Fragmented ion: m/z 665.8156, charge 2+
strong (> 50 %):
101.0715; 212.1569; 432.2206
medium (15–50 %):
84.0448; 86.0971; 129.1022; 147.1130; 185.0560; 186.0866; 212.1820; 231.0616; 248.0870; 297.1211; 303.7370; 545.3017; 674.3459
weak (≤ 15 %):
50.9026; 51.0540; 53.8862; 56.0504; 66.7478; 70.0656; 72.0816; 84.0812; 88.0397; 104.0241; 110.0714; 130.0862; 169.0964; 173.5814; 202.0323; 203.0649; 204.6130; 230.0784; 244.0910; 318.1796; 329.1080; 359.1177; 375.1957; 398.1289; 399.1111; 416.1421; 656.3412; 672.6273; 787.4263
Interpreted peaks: y1 147.1130 | y3 318.1796 | y4 375.1957 | y5 432.2206 | y6 545.3017 | y7 674.3459 | y8 787.4263 | b2 231.0616 | b3 359.1177 | b4 416.1421 | y1-H2O 129.1022 | y1-NH3 130.0862 | y7-H2O 656.3412 | b4-H2O 398.1289 | b4-NH3 399.1111 | a1 88.0397 | a2 203.0649 | imm E-H2O 84.0448 | imm K-NH3 84.0812 | imm L/I 86.0971 | imm Q 101.0715
Proposed peptides:
1. DDQGQIELGGGNK: firm
PTMs: none; Formula: C53H87N17O23; Calculated mass: 1329.6161 Da; Precursor error: +0.4 ppm; Matched intensity: 54%; Cleavages seen: 10 of 12; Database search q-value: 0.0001; Residues whose order the peaks leave open: G11-N12

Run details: Material from Fructobacillus tropaeoli was analysed. Peptides were generated by digestion with trypsin. Recorded with HCD fragmentation (instrument: Q Exactive HF).